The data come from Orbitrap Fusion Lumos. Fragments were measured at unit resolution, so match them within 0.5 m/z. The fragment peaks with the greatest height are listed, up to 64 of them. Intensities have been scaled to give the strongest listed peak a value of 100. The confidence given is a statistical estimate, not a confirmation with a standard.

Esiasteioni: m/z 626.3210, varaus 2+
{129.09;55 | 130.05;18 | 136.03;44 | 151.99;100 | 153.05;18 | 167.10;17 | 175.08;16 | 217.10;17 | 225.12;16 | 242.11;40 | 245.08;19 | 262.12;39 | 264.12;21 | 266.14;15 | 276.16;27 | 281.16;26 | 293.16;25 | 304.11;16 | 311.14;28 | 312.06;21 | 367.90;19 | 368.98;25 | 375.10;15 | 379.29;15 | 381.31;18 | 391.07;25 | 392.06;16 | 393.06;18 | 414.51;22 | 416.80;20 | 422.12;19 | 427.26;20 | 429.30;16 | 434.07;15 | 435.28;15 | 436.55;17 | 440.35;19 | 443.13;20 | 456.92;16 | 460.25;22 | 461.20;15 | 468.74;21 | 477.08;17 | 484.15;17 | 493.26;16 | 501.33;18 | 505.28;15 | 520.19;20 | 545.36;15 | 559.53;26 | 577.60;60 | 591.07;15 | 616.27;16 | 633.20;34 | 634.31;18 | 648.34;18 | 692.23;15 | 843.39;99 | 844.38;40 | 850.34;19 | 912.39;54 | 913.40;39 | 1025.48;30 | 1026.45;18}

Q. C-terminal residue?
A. Arginine, written R.

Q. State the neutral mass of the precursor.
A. By the relation M = (m/z − 1.00728) × 2, M is 1250.627 Da.

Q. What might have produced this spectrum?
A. KLS(ph)PIIEESR (almost certain)

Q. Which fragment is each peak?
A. 175.08 = y1, 262.12 = y2, 520.19 = y4, 633.20 = y5, 843.39 = y7, 242.11 = b2, 245.08 = y2-NH3, 616.27 = y5-NH3, 912.39 = y8-H3PO4, 1025.48 = y9-H3PO4, 225.12 = b2-NH3, 311.14 = b3-H3PO4, 391.07 = b3-H2O or y3, 577.60 = prec-H3PO4++, 844.38 = y7 M+1, 913.40 = y8-H3PO4 M+1, 1026.45 = y9-H3PO4 M+1

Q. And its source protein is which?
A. Mitotic checkpoint serine/threonine-protein kinase BUB1 beta (Bub1b, Q9Z1S0), residues 657 to 666.